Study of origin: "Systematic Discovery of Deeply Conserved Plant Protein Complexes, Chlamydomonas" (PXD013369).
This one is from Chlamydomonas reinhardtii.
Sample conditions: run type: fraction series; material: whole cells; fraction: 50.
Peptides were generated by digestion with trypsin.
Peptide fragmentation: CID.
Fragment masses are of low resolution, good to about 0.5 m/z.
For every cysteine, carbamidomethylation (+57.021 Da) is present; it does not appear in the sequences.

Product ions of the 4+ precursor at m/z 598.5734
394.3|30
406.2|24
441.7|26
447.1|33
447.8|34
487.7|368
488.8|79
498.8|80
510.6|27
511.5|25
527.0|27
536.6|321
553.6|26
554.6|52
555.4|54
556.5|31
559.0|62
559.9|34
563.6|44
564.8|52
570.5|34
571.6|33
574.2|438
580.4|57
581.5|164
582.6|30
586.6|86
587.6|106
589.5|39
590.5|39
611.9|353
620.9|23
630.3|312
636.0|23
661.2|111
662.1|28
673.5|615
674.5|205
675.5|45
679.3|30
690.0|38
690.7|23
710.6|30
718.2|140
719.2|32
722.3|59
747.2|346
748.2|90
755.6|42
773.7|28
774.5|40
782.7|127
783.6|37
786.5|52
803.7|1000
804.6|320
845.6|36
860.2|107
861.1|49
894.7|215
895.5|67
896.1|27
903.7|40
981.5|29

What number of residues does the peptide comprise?
The peptide is 21 residues long.

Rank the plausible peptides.
KLIEALCAEHNVNLISVPENK - 99%

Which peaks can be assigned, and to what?
803.7 is b(14)++, 673.5 is y(6), 487.7 is y(4), 747.2 is y(13)++ or b(13)++, 894.7 is b(16)-H2O++, 674.5 is y(6) isotope, 782.7 is y(14)++, 860.2 is b(15)++, 586.6 is y(5), 488.8 is y(4) isotope, 555.4 is b(5)

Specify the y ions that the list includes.
y4, y5, y6 and y14.

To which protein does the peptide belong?
40S ribosomal protein S12 (CHLRE_04g214503v5, A8J9T0), residues 72 to 92.

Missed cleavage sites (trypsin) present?
1; cleavage was missed after K1.